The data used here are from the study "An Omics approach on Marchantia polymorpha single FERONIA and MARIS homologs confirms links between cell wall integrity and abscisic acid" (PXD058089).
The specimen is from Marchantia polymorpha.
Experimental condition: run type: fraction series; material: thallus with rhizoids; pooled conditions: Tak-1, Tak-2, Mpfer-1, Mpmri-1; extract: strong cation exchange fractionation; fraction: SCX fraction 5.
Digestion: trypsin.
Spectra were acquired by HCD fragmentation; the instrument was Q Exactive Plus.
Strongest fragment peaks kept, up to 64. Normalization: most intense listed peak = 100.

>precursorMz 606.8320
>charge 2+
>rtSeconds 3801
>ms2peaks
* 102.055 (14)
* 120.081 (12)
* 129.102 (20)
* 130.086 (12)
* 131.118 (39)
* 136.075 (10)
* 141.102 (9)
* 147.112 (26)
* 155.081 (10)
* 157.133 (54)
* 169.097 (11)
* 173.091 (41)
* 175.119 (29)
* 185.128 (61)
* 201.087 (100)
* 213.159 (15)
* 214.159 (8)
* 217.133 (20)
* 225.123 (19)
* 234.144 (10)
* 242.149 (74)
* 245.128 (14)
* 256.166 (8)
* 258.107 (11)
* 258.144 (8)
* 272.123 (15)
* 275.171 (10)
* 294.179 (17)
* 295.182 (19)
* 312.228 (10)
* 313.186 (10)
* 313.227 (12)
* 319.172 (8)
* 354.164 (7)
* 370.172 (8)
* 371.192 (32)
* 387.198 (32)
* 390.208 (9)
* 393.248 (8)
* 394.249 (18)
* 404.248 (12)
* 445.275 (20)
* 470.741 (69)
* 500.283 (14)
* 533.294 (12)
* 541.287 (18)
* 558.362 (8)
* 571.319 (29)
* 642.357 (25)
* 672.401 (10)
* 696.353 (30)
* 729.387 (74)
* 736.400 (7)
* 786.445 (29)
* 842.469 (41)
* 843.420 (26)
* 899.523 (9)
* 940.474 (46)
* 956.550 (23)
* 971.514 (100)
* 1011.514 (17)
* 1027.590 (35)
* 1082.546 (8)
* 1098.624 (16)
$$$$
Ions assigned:
| m/z | ion |
|---|---|
| 175.119 | y1 |
| 387.198 | y3 |
| 500.283 | y4 |
| 729.387 | y7 |
| 842.469 | y8 |
| 971.514 | y9 |
| 242.149 | b2 |
| 371.192 | b3 |
| 370.172 | y3-NH3 |
| 1082.546 | y10-NH3 |
| 541.287 | y10-H2O++ |
| 225.123 | b2-NH3 |
| 354.164 | b3-NH3 |
| 696.353 | b7-NH3 |
| 102.055 | Imm-E |
Possible sequences: {"LQELSAALPDR": 0.99}
Modified residues: none
Share of listed intensity explained: 33%
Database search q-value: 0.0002
Source protein: Pyruvate kinase (AXG93_3833s1110, A0A176VLF3)
Species: Marchantia polymorpha
Probable second peptide in the scan: IAAGLNNLGIQK (2+), giving y1 147.112, b2 185.128, b3 256.166, y2 275.171, b4 313.186, y4 445.275, y5 558.362, y6 672.401, y7 786.445, y8 899.523, y9 956.550, y10 1027.590, y11 1098.624